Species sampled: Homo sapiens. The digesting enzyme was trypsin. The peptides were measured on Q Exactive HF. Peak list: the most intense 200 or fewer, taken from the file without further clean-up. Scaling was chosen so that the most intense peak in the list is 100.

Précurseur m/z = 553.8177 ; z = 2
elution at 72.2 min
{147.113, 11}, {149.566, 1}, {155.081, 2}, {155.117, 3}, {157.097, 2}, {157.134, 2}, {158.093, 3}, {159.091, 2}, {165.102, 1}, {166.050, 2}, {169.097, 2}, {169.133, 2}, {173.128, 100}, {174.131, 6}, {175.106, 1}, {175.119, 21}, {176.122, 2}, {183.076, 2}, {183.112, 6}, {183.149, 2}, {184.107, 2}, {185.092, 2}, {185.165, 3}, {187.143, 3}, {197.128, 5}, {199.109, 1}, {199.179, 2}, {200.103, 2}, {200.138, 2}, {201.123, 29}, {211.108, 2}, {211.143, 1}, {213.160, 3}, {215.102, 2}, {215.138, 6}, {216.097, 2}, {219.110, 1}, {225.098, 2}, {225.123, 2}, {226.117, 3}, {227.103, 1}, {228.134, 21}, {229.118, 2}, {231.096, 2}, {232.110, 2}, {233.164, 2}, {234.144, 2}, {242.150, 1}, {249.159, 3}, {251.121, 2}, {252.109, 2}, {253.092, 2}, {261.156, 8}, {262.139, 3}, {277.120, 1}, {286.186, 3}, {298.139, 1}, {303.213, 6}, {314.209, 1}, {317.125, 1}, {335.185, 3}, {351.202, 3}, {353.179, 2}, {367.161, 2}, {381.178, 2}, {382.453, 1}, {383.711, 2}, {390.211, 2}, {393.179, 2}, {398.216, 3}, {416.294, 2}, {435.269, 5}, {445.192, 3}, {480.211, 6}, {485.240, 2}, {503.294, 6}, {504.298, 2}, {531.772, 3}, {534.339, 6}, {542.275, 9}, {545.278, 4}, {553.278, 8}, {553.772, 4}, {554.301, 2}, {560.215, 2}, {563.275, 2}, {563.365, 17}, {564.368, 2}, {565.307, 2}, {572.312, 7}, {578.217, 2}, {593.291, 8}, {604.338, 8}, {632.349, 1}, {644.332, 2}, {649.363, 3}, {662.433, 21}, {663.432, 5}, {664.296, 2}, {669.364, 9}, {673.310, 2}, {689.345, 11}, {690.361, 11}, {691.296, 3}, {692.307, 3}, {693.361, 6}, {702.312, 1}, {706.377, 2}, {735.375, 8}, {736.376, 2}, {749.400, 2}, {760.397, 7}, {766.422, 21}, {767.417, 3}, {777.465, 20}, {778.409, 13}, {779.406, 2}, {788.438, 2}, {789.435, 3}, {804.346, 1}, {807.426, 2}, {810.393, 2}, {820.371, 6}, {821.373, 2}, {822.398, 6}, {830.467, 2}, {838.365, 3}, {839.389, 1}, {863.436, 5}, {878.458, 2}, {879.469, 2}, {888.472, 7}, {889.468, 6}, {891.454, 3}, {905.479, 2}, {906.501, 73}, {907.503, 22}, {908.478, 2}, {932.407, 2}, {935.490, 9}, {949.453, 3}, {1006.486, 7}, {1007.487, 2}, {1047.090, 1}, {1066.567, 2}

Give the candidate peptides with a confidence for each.
TVEDVFLRK (0.90)

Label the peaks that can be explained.
y1 +K (147.113) | y2 +R (303.213) | y3 +L (416.294) | y4 +F (563.365) | y5 +V (662.433) | y6 +D (777.465) | y7 +E (906.501) | y8^2 +V (503.294) | b2 +TV (201.123) | b4 +ED (445.192) | y2-NH3 (286.186) | b2-H2O (183.112) | b6-H2O (673.310) | a2 (173.128) | internal-VE-H2O (211.108) | internal-DV (215.102) | internal-VE (229.118) | a2 iso1 (174.131) | y4 iso1 (564.368) | y5 iso1 (663.432) | y7 iso1 (907.503)

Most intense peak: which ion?
m/z 173.128 corresponds to a2, i.e. the first 2 residues (TV), charge 1+, minus CO.